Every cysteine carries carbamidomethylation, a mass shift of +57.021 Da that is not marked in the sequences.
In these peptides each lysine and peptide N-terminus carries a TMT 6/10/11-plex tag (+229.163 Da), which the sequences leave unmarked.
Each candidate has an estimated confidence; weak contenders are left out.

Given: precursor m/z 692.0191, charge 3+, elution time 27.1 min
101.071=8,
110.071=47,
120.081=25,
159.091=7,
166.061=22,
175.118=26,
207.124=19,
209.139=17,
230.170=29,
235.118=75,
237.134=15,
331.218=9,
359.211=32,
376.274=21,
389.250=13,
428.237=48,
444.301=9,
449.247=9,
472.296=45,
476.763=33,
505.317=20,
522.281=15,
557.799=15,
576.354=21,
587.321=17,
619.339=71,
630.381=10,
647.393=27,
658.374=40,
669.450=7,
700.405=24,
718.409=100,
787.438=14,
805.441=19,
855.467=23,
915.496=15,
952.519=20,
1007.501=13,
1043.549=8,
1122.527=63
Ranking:
* ELWFSDDPHVTETLR (99%)
Error: -0.7 ppm; Intensity explained: 78%; Bond coverage: 11 of 14; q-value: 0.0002; Observed mass: 2073.035 Da; Order not shown by the fragments: S5-D6, T11-E12, T13-L14
Peak identities: immonium H 110.07, immonium F 120.08, immonium W 159.09, y1 175.12, int. PH-CO 207.12, int. HV-CO 209.14, intact tag 230.17, int. PH 235.12, int. HV 237.13, a1 331.22, b1 359.21, y3 389.25, y7(2+) 428.24, a2 444.30, b2 472.30, y8(2+) 476.76, y5 619.34, a3 630.38, b3 658.37, y6 718.41, b4-H2O 787.44, b4 805.44, y7 855.47, y8 952.52, b6 1007.50, b7 1122.53

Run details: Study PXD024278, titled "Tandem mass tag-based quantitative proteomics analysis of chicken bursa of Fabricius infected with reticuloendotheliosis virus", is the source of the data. Species: Gallus gallus. Sample conditions: strain: specific-pathogen-free chicken; material: bursa of Fabricius; fraction: 5. Digestion of the proteins employed trypsin. Instrument: Q Exactive Plus, HCD.